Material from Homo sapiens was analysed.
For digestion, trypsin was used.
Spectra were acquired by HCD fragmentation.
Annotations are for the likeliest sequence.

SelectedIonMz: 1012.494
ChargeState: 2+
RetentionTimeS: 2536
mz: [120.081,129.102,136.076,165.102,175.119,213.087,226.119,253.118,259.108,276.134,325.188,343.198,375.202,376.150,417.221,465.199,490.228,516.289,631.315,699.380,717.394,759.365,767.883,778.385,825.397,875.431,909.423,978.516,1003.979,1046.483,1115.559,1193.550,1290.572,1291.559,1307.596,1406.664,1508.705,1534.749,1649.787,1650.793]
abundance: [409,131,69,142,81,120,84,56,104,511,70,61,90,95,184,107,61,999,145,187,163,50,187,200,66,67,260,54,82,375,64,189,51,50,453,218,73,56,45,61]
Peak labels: [(175.119, "y1 +R"), (417.221, "y4 +GGQ"), (516.289, "y5 +V"), (631.315, "y6 +D"), (778.385, "y7 +F"), (909.423, "y8 +M"), (1046.483, "y9 +H"), (1193.550, "y10 +F"), (1307.596, "y11 +N"), (1406.664, "y12 +V"), (1534.749, "y13 +K"), (767.883, "y13 2+"), (1649.787, "y14 +D"), (825.397, "y14 2+"), (276.134, "b2 +FQ"), (375.202, "b3 +V"), (490.228, "b4 +D"), (717.394, "b6 +KV"), (1115.559, "b9 +NFH"), (1508.705, "b12 +MFD"), (1290.572, "y11-NH3"), (759.365, "y13-NH3 2+"), (259.108, "b2-NH3"), (699.380, "b6-H2O"), (1003.979, "prec-NH3 2+"), (343.198, "internal-VDK"), (120.081, "Imm-F"), (1650.793, "y14 isotope")]
Sequence: FQVDKVNFHMFDVGGQR
How sure: 99%
Monoisotopic mass: 2022.9734 Da; Backbone bonds with an ion: 13 of 16; Neutral mass: 2022.973 Da; Residues the ladder does not order: F1-Q2, G14-Q16